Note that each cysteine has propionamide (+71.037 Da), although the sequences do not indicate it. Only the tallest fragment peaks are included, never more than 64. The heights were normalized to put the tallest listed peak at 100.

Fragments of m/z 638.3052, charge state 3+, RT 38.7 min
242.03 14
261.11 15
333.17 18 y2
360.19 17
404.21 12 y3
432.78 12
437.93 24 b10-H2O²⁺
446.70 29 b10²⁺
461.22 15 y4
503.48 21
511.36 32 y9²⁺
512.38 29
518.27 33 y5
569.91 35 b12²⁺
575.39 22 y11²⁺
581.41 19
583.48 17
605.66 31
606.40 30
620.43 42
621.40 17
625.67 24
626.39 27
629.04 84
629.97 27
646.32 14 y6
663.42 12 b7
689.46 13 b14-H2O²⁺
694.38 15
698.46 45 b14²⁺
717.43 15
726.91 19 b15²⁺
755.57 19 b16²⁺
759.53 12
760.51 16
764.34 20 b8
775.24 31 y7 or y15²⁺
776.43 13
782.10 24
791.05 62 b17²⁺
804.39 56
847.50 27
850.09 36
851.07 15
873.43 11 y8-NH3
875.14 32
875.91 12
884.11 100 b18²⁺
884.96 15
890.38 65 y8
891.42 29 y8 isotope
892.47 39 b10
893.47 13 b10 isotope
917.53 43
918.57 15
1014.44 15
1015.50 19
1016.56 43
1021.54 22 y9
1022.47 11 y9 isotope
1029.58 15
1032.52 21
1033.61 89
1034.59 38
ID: AGHVANLTGAMDEQGGAWK, probability 0.99
PTMs: none; Molecular formula: C81H125N25O27S; Bonds covered: 11 of 18; Observed mass: 1911.894 Da; Stretches of unproven order: A1-L7, G9-A10

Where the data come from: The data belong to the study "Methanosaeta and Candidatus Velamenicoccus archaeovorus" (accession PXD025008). Sample conditions: run type: fraction series; organism: Methanosaeta and Candidatus Velamenicoccus archaeovorus (enrichment culture); material: cells; medium: methanogenic medium with limonene as carbon source; extract: 10 000 S pellet (10kS cells); fraction: gel slice 10. The peptides result from digestion with trypsin. Fragment spectra were generated by CID and measured on LTQ Orbitrap Velos. Fragments were measured at unit resolution, so match them within 0.5 m/z.